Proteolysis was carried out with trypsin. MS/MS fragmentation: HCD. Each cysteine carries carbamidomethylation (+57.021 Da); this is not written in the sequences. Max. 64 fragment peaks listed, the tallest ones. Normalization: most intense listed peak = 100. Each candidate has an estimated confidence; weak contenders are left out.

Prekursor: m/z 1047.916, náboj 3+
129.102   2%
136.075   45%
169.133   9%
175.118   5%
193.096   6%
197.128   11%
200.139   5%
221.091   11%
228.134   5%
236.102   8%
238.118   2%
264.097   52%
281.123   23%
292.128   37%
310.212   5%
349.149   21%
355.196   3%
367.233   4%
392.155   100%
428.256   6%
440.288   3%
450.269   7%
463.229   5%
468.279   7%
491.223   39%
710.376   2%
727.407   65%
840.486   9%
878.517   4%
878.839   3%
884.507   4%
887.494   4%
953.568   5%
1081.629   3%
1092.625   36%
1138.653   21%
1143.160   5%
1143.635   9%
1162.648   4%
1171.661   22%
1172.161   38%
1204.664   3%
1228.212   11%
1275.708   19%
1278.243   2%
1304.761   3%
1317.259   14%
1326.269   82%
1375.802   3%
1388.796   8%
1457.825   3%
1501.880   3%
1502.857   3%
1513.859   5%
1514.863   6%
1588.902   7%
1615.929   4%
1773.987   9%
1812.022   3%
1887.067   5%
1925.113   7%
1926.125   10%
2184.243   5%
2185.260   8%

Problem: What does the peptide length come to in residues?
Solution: A total of 30 residues.

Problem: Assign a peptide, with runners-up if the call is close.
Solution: (carb)-GYQVPVLGTPSLLGQSLLHGQLIPTTGPVR, 99%

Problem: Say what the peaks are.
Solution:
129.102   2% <?>
136.075   45% <imm(Y)>
169.133   9% <internal-VP-CO>
175.118   5% <y1+>
193.096   6% <?>
197.128   11% <internal-VP>
200.139   5% <internal-QV-CO>
221.091   11% <?>
228.134   5% <internal-QV>
236.102   8% <a2+>
238.118   2% <?>
264.097   52% <b2+>
281.123   23% <?>
292.128   37% <internal-YQ>
310.212   5% <internal-PVL>
349.149   21% <?>
355.196   3% <internal-TGPV>
367.233   4% <internal-PVLG>
392.155   100% <b3+>
428.256   6% <y4+>
440.288   3% <?>
450.269   7% <?>
463.229   5% <a4+>
468.279   7% <y9-H2O++>
491.223   39% <b4+>
710.376   2% <y7-NH3+>
727.407   65% <y7+>
840.486   9% <y8+>
878.517   4% <?>
878.839   3% <?>
884.507   4% <?>
887.494   4% <y17++>
953.568   5% <y9+>
1081.629   3% <y10+>
1092.625   36% <y21++>
1138.653   21% <y11+>
1143.160   5% <y22++>
1143.635   9% <?>
1162.648   4% <y23-H2O++>
1171.661   22% <y23++>
1172.161   38% <y23++ isotope>
1204.664   3% <?>
1228.212   11% <y24++>
1275.708   19% <y12+>
1278.243   2% <?>
1304.761   3% <?>
1317.259   14% <y26-H2O++>
1326.269   82% <y26++>
1375.802   3% <y27++>
1388.796   8% <y13+>
1457.825   3% <?>
1501.880   3% <y14+>
1502.857   3% <?>
1513.859   5% <?>
1514.863   6% <?>
1588.902   7% <y15+>
1615.929   4% <?>
1773.987   9% <y17+>
1812.022   3% <?>
1887.067   5% <y18+>
1925.113   7% <?>
1926.125   10% <?>
2184.243   5% <y21+>
2185.260   8% <y21+ isotope>

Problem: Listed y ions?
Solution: y1, y4, y7, y8, y9, y10, y11, y12, y13, y14, y15, y17, y18, y21, y22, y23, y24, y26 and y27.

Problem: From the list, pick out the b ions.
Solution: b2, b3 and b4.

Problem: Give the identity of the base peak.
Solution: The ion observed at m/z 392.155 is b3+. It represents the first 3 residues (GYQ), charge 1+.

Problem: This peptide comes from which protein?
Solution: E3 ubiquitin-protein ligase RBBP6 (RBBP6, Q7Z6E9), residues 463 to 492.